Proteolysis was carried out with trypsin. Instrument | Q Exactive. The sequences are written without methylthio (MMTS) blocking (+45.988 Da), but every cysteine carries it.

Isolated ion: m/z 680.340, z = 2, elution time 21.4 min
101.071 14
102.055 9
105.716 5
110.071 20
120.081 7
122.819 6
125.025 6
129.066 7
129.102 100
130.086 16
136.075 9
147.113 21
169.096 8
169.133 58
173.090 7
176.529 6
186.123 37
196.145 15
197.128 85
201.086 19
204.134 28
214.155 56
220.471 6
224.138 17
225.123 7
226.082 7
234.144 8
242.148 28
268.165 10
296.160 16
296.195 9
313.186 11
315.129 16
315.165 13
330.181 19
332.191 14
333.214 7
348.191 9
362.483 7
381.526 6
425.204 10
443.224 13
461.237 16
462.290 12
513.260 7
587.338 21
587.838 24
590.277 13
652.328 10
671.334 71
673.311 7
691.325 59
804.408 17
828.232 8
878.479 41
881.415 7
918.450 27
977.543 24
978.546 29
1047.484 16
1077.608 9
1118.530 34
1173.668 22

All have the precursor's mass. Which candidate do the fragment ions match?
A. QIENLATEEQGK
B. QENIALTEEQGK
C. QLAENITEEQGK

Selected: C, QLAENITEEQGK. Number of matched b and y ions: 8 for A, 7 for B and 12 for C.

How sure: 99%
Assignments:
147.113: y1
204.134: y2
332.191: y3
461.237: y4
590.277: y5
691.325: y6
804.408: y7
918.450: y8
1047.484: y9
1118.530: y10
242.148: b2
313.186: b3
129.102: y1-H2O
130.086: y1-NH3
186.123: y2-H2O
315.165: y3-NH3
443.224: y4-H2O
673.311: y6-H2O
224.138: b2-H2O
225.123: b2-NH3
296.160: b3-NH3
425.204: b4-NH3
652.328: b6-NH3
101.071: a1
214.155: a2
671.334: p-H2O^2+
173.090: internal AE-CO
201.086: internal AE
315.129: internal AEN
102.055: imm. E